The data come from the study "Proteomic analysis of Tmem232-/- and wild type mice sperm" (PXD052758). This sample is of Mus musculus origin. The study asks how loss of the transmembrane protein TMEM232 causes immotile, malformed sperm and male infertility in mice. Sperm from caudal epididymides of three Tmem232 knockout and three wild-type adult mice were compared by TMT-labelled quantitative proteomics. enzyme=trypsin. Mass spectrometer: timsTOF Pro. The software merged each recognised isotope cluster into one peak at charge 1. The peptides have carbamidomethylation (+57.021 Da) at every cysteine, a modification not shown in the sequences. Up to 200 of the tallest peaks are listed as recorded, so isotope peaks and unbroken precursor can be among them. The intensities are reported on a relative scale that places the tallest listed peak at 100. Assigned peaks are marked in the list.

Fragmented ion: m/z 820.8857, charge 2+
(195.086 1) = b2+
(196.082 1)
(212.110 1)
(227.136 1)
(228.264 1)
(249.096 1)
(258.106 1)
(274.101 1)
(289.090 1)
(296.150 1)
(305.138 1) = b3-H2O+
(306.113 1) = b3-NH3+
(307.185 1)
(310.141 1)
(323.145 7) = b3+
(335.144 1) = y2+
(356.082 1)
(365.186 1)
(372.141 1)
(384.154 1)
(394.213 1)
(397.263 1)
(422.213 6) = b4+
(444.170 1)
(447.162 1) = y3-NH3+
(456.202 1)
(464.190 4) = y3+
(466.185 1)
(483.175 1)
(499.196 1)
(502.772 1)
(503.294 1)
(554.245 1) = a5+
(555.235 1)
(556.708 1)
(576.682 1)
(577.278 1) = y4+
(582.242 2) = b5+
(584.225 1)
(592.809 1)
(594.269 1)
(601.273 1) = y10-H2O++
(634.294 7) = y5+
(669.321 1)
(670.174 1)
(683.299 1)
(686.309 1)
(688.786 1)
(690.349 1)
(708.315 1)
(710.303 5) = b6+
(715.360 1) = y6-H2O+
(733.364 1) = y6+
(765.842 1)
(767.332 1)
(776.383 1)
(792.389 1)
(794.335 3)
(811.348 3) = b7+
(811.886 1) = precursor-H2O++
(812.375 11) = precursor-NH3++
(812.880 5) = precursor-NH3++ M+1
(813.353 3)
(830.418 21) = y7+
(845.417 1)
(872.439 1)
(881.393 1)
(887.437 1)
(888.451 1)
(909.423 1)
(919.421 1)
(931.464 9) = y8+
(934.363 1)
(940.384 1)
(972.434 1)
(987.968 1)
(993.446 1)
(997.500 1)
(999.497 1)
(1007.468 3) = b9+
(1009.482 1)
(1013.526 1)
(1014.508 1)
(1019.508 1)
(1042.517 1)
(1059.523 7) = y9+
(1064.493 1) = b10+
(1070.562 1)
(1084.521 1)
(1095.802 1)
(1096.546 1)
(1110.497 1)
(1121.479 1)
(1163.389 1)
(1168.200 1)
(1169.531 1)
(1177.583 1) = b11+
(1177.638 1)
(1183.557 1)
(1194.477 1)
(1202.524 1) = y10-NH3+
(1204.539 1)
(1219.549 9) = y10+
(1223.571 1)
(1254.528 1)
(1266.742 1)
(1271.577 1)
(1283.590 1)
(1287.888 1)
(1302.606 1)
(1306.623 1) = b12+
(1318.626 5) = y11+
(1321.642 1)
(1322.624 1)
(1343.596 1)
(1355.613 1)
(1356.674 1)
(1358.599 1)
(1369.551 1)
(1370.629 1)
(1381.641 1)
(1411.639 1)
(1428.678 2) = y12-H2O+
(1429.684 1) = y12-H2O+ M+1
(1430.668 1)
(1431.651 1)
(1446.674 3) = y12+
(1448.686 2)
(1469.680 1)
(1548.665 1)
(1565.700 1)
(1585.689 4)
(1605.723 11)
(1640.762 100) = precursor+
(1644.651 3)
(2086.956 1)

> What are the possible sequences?
GHQVCQTPVGIECR (0.99)

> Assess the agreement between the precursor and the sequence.
The theoretical value, m/z 820.8852, yields a relative error of +0.6 ppm.

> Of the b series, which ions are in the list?
b2, b3, b4, b5, b6, b7, b9, b10, b11 and b12.

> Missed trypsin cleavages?
No missed sites.